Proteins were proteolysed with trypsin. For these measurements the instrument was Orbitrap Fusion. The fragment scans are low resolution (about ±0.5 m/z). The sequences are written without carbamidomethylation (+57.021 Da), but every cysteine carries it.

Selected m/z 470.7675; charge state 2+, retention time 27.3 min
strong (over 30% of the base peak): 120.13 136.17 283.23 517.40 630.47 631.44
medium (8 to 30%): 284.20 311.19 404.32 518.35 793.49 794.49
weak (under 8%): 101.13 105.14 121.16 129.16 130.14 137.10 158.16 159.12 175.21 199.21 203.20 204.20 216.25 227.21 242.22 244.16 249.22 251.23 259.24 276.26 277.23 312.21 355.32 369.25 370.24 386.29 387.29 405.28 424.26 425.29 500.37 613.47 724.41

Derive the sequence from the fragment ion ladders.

Precursor at m/z 470.7675 and 2+, hence neutral mass 939.520 Da.

In the y series, reading runs from the C-terminus and begins at water plus a proton (19.018):
y1 175.21: +156.19 = R
y2 276.26: +101.05 = T
y3 404.32: +128.06 = K/Q
y4 517.40: +113.08 = L/I
y5 630.47: +113.07 = L/I
y6 793.49: +163.02 = Y
From the last y ion to the whole peptide (MH+): 147.04 = F

Take a proton (1.007) as the start and read the b series from the N-terminus:
b2 311.19: +310.18 = a gap, perhaps F + Y, or M(+15.99) + Y
b3 424.26: +113.07 = L/I

Match = FYLLQTR, mass (calc.) = 939.518 Da. The mass differences alone cannot distinguish L from I or K from Q.

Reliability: high
Assigned peaks:
175.21,y1
276.26,y2
404.32,y3
517.40,y4
630.47,y5
793.49,y6
311.19,b2
424.26,b3
158.16,y1-NH3
387.29,y3-NH3
613.47,y5-NH3
283.23,a2
136.17,immonium Y
405.28,y3 M+1
518.35,y4 M+1
631.44,y5 M+1
794.49,y6 M+1